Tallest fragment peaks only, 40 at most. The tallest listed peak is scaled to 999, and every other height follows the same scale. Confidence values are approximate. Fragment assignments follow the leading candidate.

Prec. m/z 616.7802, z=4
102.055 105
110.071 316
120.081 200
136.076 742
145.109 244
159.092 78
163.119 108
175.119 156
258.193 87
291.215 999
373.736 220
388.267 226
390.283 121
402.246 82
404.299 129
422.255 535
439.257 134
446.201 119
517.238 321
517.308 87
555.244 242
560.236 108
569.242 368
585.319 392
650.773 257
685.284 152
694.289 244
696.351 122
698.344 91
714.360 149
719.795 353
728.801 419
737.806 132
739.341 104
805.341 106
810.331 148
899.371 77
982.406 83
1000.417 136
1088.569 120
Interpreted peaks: 291.22 y1, 422.26 y2, 585.32 y3, 714.36 y4, 739.34 b6, 899.37 b7, 1000.42 b8, 569.24 b9(2+), 650.77 b10(2+), 694.29 b11(2+), 737.81 b12(2+), 696.35 y4-H2O, 982.41 b8-H2O, 560.24 b9-H2O(2+), 685.28 b11-H2O(2+), 728.80 b12-H2O(2+), 810.33 b13-H2O(2+), 102.06 Imm-E, 110.07 Imm-H, 120.08 Imm-F, 136.08 Imm-Y, 145.11 intact tag
Best candidate: [iTRAQ4plex]-GSSSFEC[Carbamidomethyl]THYSSYLEYMK[iTRAQ4plex], 99%
Molecular formula: C103[13C]6H158N24[15N]2O35S2
Calculated monoisotopic mass: 2463.0966 Da
Cleavages seen: 11 of 17
Protein's organism: Mus musculus
Neutral mass: 2463.092 Da

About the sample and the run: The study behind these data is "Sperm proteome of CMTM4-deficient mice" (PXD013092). The sample was sourced from Mus musculus. The sample: material: sperm; itraq mix: Cmtm4 knockout and wild type. The protein sample was treated with trypsin for digestion. The experiment used Q Exactive as its mass spectrometer.